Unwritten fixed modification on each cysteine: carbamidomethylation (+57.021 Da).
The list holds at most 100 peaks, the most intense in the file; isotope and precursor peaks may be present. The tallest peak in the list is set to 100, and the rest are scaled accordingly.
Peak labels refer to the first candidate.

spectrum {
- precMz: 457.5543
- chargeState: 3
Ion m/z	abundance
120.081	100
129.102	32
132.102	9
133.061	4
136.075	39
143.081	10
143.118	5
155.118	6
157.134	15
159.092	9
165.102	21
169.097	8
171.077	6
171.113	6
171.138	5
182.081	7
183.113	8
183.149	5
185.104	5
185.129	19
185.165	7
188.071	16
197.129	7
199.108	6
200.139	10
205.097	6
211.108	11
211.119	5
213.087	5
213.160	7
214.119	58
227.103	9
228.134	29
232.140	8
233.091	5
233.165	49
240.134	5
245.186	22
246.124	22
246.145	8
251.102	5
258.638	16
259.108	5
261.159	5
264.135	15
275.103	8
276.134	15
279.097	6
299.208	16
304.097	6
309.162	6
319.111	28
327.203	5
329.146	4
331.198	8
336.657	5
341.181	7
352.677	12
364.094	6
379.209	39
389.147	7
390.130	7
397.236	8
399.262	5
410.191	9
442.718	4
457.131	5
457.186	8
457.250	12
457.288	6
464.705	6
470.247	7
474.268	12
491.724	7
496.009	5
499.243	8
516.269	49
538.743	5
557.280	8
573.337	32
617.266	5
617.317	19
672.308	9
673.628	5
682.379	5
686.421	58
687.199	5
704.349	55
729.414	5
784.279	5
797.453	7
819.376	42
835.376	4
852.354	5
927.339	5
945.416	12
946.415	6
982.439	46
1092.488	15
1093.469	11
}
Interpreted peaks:
| m/z | ion |
|---|---|
| 379.209 | y3 +GRF |
| 516.269 | y4 +H |
| 258.638 | y4++ |
| 617.317 | y5 +T |
| 309.162 | y5++ |
| 704.349 | y6 +S |
| 352.677 | y6++ |
| 819.376 | y7 +D |
| 410.191 | y7++ |
| 982.439 | y8 +Y |
| 491.724 | y8++ |
| 261.159 | b2 +LF |
| 499.243 | y4-NH3 |
| 1092.488 | y9-H2O |
| 1093.469 | y9-NH3 |
| 233.165 | a2 |
| 120.081 | imm(F) |
| 136.075 | imm(Y) |
Top hit: LFQYDSTHGRF
Certainty: 0.99
Calculated monoisotopic mass: 1369.6415 Da; Precursor error: -0.3 ppm; Intensity explained: 39%; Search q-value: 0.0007

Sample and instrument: The biological material was derived from Caenorhabditis elegans. Recorded for this sample: strain: syp-4::ha(ie29); gfp::cosa-1(meIs8); genotype: HA-tagged SYP-4, GFP-tagged COSA-1; material: meiotic nuclei from germline; time: young adult (48 hours after L1); medium: peptone-enriched nematode growth medium with E. coli OP50; treatment: bait: anti-HA antibody (SYP-4::HA); extract: anti-HA immunoprecipitation, in-gel digestion. Protein digestion was performed with chymotrypsin.